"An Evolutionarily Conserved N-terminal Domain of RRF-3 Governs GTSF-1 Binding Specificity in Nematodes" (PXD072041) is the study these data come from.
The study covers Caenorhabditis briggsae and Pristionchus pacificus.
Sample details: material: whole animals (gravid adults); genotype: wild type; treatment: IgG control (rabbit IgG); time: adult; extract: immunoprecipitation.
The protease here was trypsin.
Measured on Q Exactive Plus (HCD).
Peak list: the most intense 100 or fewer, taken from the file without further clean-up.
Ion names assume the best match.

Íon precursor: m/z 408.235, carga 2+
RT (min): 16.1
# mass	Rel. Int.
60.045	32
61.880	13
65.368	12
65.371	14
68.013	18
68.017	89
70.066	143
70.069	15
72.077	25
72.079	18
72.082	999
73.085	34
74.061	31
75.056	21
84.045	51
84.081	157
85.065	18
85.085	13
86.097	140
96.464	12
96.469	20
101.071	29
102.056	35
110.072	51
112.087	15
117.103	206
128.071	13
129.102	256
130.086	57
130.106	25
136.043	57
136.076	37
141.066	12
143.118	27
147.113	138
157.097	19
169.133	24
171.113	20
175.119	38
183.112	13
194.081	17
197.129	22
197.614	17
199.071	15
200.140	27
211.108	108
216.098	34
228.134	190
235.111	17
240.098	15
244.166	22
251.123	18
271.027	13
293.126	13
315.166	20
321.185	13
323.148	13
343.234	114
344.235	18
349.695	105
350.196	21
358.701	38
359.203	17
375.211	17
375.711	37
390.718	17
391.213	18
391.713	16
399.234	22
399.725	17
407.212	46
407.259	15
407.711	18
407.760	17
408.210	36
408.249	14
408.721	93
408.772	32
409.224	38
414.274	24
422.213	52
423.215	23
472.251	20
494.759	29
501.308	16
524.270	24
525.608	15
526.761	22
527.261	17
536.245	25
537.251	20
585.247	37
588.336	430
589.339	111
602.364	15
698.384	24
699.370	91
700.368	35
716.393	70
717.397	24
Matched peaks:
72.082: imm. V
588.336: y6
129.102: y1-H2O
228.134: b2
84.081: imm. K-NH3
70.066: imm. P
147.113: y1
343.234: y3
589.339: y6 13C
211.108: b2-NH3
349.695: y7-H2O 2+
699.370: y7-NH3
716.393: y7
130.086: y1-NH3
84.045: imm. Q-NH3
358.701: y7 2+
700.368: y7-NH3 13C
216.098: internal QS
73.085: imm. V 13C
60.045: imm. S
101.071: imm. Q
200.140: a2
130.106: y1-H2O 13C
698.384: y7-H2O
169.133: internal PV-CO
717.397: y7 13C
414.274: y4
399.234: parent-H2O 2+
197.129: internal PV
350.196: y7-H2O 2+ 13C
315.166: b3
344.235: y3 13C
399.725: parent-NH3 2+
359.203: y7 2+ 13C
501.308: y5
85.085: imm. K-NH3 13C
Match: VQSSAPVK
Posterior probability: 0.99
Modifications: none
Formula: C35H62N10O12
Calculated mass: 814.4549 Da
Intensity explained: 65%
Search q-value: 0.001
Protein match: Ubiquitin carboxyl-terminal hydrolase 7 (WBGene00203250, A0A2A6BMF9)
Protein's organism: Pristionchus pacificus
Residues the ladder does not order: P6-V7